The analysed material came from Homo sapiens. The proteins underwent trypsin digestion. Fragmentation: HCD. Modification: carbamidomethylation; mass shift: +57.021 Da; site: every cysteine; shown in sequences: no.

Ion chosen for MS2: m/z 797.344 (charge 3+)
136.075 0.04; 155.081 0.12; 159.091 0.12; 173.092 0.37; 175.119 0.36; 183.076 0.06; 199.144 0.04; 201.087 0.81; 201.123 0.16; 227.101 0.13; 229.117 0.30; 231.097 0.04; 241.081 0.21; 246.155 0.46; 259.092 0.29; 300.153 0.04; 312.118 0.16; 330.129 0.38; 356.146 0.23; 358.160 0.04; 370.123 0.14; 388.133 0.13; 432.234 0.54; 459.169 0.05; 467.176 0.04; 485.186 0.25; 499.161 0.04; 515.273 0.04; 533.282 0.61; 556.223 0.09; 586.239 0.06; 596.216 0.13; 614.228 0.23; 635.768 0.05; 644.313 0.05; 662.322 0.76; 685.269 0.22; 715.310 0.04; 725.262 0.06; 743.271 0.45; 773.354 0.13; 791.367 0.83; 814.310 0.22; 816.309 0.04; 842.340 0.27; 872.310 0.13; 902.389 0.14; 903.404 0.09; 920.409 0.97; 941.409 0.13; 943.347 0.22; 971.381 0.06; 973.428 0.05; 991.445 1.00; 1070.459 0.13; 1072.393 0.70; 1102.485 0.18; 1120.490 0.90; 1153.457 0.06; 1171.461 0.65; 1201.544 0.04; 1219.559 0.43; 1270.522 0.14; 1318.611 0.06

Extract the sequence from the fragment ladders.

The precursor ion (m/z 797.344, charge 3+) has a neutral mass of 2389.010 Da.

The y ladder begins at 19.018 (water plus a proton) and is read from the C-terminus:
y1 175.119: +156.101 = R
y2 246.155: +71.036 = A
y3 432.234: +186.079 = W
y4 533.282: +101.048 = T
y5 662.322: +129.040 = E
y6 791.367: +129.045 = E
y7 920.409: +129.042 = E
y8 991.445: +71.036 = A
y9 1120.490: +129.045 = E
y10 1219.559: +99.069 = V
Last y ion to MH+: 1170.46 = unidentified residues

From the N-terminus, the b series, with one proton (1.007) as its origin:
b2 201.087: +200.080 = possibly A + E
b3 330.129: +129.042 = E
b5 556.223: +226.094 = possibly E + P
b6 685.269: +129.046 = E
b7 814.310: +129.041 = E
b8 943.347: +129.037 = E
b9 1072.393: +129.046 = E
b10 1171.461: +99.068 = V
b11 1270.522: +99.061 = V

These steps get as far as [200.080]E[226.094]EEEEVVEAEEETWAR, leaving the gaps open.

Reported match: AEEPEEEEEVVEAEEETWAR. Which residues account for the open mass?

AE weighs 200.080, for the gap of 200.080.
PE weighs 226.095, for the gap of 226.094.
Its calculated mass is 2389.008 Da, and the precursor gives 2389.010.

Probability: 99%
Assigned peaks:
- imm(W), 159.09
- a2, 173.09
- y1, 175.12
- b2-H2O, 183.08
- VV internal, 199.14
- b2, 201.09
- EV-CO internal, 201.12
- EP internal, 227.10
- EV internal, 229.12
- ET internal, 231.10
- EE-H2O internal, 241.08
- y2, 246.16
- EE internal, 259.09
- VEA internal, 300.15
- b3-H2O, 312.12
- b3, 330.13
- EEP internal, 356.15
- EEV internal, 358.16
- EEE-H2O internal, 370.12
- EEE internal, 388.13
- y3, 432.23
- EAEE internal, 459.17
- EEPE internal, 485.19
- y4-H2O, 515.27
- y4, 533.28
- b5, 556.22
- PEEEE internal, 614.23
- y5-H2O, 644.31
- y5, 662.32
- b6, 685.27
- PEEEEE internal, 743.27
- y6-H2O, 773.35
- y6, 791.37
- b7, 814.31
- y7, 920.41
- b8, 943.35
- y8-H2O, 973.43
- y8, 991.45
- b9, 1072.39
- y9-H2O, 1102.49
- y9, 1120.49
- b10-H2O, 1153.46
- b10, 1171.46
- y10-H2O, 1201.54
- y10, 1219.56
- b11, 1270.52